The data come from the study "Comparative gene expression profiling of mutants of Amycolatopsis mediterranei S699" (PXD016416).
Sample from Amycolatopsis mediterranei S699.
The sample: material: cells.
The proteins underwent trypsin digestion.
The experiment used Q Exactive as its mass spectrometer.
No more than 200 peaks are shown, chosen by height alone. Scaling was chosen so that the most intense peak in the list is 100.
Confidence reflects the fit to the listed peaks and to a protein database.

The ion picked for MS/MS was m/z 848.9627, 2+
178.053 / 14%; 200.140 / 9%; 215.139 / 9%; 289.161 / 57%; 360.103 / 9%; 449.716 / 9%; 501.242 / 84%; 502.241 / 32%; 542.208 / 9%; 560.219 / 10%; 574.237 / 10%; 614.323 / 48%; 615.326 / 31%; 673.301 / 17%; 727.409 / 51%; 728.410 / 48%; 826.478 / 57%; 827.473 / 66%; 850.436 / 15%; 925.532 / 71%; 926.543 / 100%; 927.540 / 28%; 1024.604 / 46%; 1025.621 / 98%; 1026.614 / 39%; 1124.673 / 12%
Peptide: LTEDDVVVVLLPDGGR 99%
Modified residues: none
Precursor error: +3.8 ppm
Bond coverage: 9 of 15
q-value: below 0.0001
Source protein: Cystathionine beta-synthase (RAM_41650, A0A9R0P5N4)
Location: 284-299
Protein's organism: Amycolatopsis mediterranei
Labelled peaks: 289.16 y3, 501.24 y5, 614.32 y6, 727.41 y7, 826.48 y8, 925.53 y9, 1024.60 y10, 215.14 b2, 574.24 b5, 673.30 b6, 360.10 EDD internal, 502.24 y5 13C, 615.33 y6 13C, 728.41 y7 13C